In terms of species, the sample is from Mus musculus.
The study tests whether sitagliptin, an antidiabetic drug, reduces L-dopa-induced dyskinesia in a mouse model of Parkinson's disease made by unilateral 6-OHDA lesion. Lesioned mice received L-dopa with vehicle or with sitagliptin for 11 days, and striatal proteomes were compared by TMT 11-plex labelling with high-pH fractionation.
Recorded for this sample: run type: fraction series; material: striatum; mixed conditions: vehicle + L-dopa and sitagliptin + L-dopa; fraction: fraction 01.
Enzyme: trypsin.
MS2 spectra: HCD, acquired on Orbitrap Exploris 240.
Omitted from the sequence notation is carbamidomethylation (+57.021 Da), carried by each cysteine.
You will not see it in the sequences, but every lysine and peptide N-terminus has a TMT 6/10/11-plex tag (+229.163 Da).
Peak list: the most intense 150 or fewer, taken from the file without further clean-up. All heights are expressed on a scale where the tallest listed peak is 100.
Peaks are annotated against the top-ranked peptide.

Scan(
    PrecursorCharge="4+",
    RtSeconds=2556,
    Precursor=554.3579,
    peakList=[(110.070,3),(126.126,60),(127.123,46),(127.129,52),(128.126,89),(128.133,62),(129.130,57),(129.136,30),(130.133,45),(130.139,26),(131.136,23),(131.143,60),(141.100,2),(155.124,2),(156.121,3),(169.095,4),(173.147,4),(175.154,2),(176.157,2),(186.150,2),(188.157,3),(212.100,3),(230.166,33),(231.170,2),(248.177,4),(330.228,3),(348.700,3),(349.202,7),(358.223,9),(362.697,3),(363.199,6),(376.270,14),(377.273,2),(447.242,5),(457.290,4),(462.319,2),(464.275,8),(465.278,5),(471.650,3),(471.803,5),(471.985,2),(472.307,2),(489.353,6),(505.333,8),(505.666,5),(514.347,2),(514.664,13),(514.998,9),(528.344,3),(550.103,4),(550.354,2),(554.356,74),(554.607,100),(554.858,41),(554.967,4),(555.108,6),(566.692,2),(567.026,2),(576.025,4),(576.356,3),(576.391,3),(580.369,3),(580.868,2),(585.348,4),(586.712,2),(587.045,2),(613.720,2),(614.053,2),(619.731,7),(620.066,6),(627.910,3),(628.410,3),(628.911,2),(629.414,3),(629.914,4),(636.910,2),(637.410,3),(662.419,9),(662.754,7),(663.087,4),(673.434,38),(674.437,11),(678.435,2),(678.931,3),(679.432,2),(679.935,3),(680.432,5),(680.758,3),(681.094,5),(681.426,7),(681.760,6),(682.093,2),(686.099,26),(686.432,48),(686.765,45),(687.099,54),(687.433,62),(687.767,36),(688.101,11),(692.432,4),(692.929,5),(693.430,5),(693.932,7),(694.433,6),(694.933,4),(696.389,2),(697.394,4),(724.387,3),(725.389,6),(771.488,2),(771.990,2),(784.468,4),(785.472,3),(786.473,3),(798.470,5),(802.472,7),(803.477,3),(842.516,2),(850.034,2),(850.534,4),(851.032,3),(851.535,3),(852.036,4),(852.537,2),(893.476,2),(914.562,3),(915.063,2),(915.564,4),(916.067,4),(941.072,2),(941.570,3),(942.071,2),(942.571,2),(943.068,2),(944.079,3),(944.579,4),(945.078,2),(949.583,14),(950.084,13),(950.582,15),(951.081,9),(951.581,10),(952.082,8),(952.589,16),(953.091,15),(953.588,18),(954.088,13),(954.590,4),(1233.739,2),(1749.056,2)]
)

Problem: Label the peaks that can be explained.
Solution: 376.27 y1 | 489.35 y2 | 673.43 y4 | 802.47 y5 | 580.37 y6 2+ | 636.91 y7 2+ | 586.71 y9 3+ | 619.73 y10 3+ | 358.22 b1 | 457.29 b2 | 585.35 b3 | 471.80 b4 2+ | 528.34 b5 2+ | 471.65 b6 3+ | 771.49 b7 2+ | 514.66 b7 3+ | 576.03 b9 3+ | 613.72 b10 3+ | 784.47 y5-H2O | 330.23 a1 | 550.10 parent-NH3 4+ | 554.36 parent 4+ | 230.17 tag ion | 126.13 reporter ion | 127.12 reporter ion | 127.13 reporter ion | 128.13 reporter ion | 128.13 reporter ion | 129.13 reporter ion | 129.14 reporter ion | 130.13 reporter ion | 130.14 reporter ion | 131.14 reporter ion | 131.14 reporter ion | 231.17 tag ion isotope | 377.27 y1 isotope | 471.99 b6 3+ isotope | 472.31 b4 2+ isotope | 515.00 b7 3+ isotope | 550.35 parent-NH3 4+ isotope | 554.61 parent 4+ isotope | 554.86 parent 4+ 2nd isotope | 555.11 parent 4+ 3rd isotope | 576.36 b9 3+ isotope | 580.87 y6 2+ isotope | 587.05 y9 3+ isotope | 614.05 b10 3+ isotope | 620.07 y10 3+ isotope | 637.41 y7 2+ isotope | 674.44 y4 isotope | 771.99 b7 2+ isotope | 785.47 y5-H2O isotope | 786.47 y5-H2O 2nd isotope | 803.48 y5 isotope

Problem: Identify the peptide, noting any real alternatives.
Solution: QVQKLKEPSIK
Reliability: 0.99